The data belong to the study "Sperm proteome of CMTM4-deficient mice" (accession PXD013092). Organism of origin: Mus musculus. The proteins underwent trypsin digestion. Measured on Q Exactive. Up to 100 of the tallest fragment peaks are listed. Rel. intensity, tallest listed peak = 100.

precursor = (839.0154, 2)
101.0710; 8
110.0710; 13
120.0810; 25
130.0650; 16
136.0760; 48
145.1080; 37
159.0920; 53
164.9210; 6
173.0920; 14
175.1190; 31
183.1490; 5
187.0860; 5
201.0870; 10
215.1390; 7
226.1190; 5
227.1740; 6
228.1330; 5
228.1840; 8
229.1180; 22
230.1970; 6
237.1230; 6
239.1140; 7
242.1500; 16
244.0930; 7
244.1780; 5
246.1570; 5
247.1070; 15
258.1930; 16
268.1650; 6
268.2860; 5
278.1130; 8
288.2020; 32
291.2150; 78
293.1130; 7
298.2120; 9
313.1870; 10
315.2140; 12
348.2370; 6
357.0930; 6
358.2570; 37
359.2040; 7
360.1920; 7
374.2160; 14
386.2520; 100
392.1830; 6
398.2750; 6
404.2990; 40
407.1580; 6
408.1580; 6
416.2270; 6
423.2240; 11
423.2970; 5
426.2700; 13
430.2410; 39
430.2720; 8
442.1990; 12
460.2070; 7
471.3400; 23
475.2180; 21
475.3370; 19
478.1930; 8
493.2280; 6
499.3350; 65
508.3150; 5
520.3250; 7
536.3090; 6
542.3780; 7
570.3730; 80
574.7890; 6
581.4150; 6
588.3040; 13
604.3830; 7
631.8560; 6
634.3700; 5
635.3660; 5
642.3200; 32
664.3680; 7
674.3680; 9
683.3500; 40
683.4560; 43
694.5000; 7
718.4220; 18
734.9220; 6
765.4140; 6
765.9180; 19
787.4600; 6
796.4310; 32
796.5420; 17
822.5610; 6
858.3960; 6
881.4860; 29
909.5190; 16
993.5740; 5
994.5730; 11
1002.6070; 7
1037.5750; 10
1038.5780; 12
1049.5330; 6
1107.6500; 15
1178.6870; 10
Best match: (itraq4)-LGALALIYNEALK(itraq4)
ID confidence: near certain, 99%
Modified residues: an iTRAQ 4-plex tag on the N-terminus and an iTRAQ 4-plex tag on K13 | Theoretical neutral mass: 1676.0116 Da | Precursor error: +2.8 ppm | Matched intensity: 51% | Source protein: Protein S100-A6 (S100a6, P14069) | Residues: 77-89 | Measured neutral mass: 1676.016 Da | Order not shown by the fragments: none
Peak assignments: b3 = 386.2520, b5 = 570.3730, y1 = 291.2150, b4 = 499.3350, Y immonium = 136.0760, b6 = 683.4560, y2 = 404.2990, a3 = 358.2570, cleaved tag = 145.1080, y6 = 881.4860, a4 = 471.3400, y3 = 475.3370, y5 = 718.4220, b7 = 796.5420, b1 = 258.1930, internal-GAL = 242.1500, y8 = 1107.6500, internal-EA-CO = 173.0920, b2 = 315.2140, y7 = 994.5730, y9 = 1178.6870, internal-EA = 201.0870, internal-GALA = 313.1870, internal-LAL = 298.2120, internal-YNEA = 478.1930, internal-YN = 278.1130, internal-NE = 244.0930, a5 = 542.3780, y4 = 604.3830, a1 = 230.1970, internal-YNE = 407.1580, internal-LI = 227.1740